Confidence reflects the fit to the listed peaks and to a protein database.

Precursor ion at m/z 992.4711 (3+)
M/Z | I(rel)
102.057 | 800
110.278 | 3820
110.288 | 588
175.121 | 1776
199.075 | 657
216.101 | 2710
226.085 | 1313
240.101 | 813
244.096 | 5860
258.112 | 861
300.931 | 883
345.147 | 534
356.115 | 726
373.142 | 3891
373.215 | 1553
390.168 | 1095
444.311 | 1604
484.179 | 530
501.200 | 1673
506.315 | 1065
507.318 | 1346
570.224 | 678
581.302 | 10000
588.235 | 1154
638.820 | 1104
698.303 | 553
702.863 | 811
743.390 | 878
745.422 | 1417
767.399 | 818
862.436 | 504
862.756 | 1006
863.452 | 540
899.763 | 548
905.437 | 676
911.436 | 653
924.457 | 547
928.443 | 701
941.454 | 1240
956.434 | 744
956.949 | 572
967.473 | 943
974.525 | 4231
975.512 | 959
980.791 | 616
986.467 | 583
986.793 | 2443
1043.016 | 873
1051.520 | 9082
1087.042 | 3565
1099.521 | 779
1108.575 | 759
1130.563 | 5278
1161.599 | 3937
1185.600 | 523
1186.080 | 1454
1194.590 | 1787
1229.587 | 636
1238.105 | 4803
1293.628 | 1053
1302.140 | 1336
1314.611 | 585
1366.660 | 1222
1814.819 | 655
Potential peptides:
  NEEQSQSAPASNQAEKDPFGDWDIRR	0.99
Mods: none
Formula: C124H187N39O47
Calculated monoisotopic mass: 2974.3442 Da
Error: +15.9 ppm
Matched intensity: 75%
Backbone bonds with an ion: 15 of 25
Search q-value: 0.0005
Observed mass: 2974.391 Da
Stretches of unproven order: N1-E2, P9-A10, S11-E15, F19-D21, W22-D23, I24-R25
Matched peaks: imm E 102.057 | y1+ 175.121 | a2+ 216.101 | b2-H2O+ 226.085 | EQ-H2O internal 240.101 | b2+ 244.096 | EQ internal 258.112 | a3+ 345.147 | b3-NH3+ 356.115 | b3+ 373.142 | y5++ 373.215 | y3+ 444.311 | b4-NH3+ 484.179 | b4+ 501.200 | b5-H2O+ 570.224 | y9++ 581.302 | b5+ 588.235 | y10++ 638.820 | y11++ 702.863 | y5+ 745.422 | y24+++ 911.436 | b18++ 956.434 | y16++ 967.473 | prec-H2O+++ 986.467 | prec-NH3+++ 986.793 | y18-NH3++ 1043.016 | y18++ 1051.520 | y19++ 1087.042 | y20++ 1130.563 | y9+ 1161.599 | y21-NH3++ 1186.080 | y21++ 1194.590 | y22-NH3++ 1229.587 | y22++ 1238.105 | y23-NH3++ 1293.628 | y23++ 1302.140 | y24++ 1366.660 | b17+ 1814.819

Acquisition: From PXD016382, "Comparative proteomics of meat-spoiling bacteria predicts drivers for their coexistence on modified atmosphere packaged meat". Proteins were digested with trypsin. Setup: Q Exactive HF-X, HCD.